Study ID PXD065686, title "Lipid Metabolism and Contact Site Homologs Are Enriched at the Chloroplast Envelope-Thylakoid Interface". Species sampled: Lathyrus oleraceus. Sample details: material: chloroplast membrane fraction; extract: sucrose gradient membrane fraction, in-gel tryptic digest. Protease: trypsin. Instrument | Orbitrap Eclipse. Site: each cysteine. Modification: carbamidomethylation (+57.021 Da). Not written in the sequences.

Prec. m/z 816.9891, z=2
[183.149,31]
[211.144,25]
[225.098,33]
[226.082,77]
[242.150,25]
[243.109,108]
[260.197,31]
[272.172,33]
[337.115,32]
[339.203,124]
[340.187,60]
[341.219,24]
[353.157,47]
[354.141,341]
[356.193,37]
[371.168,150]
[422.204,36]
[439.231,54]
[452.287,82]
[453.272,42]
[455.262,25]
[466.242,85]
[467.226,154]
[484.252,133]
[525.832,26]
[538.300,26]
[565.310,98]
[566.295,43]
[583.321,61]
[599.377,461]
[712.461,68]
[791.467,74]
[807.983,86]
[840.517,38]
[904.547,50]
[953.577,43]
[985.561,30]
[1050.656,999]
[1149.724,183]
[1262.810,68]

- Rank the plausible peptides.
  QNQLVPLQIPLELK
Confidence: 99%
Other possibilities: -

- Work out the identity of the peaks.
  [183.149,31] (internal PL-CO)
[211.144,25] (internal PL)
[225.098,33] (b2-H2O)
[226.082,77] (b2-NH3)
[242.150,25] (internal QL)
[243.109,108] (b2)
[260.197,31] (y2)
[272.172,33] (n/a)
[337.115,32] (n/a)
[339.203,124] (internal PLQ)
[340.187,60] (internal PLE)
[341.219,24] (internal QLV)
[353.157,47] (b3-H2O)
[354.141,341] (b3-NH3)
[356.193,37] (internal NQL)
[371.168,150] (b3)
[422.204,36] (n/a)
[439.231,54] (n/a)
[452.287,82] (internal PLQI)
[453.272,42] (internal IPLE)
[455.262,25] (internal NQLV)
[466.242,85] (b4-H2O)
[467.226,154] (b4-NH3)
[484.252,133] (b4)
[525.832,26] (y9 2+)
[538.300,26] (n/a)
[565.310,98] (b5-H2O)
[566.295,43] (b5-NH3)
[583.321,61] (b5)
[599.377,461] (y5)
[712.461,68] (y6)
[791.467,74] (n/a)
[807.983,86] (prec-H2O 2+)
[840.517,38] (y7)
[904.547,50] (n/a)
[953.577,43] (n/a)
[985.561,30] (n/a)
[1050.656,999] (y9)
[1149.724,183] (y10)
[1262.810,68] (y11)

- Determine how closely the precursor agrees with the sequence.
  Referenced to the computed m/z of 816.9878, the error is +1.6 ppm.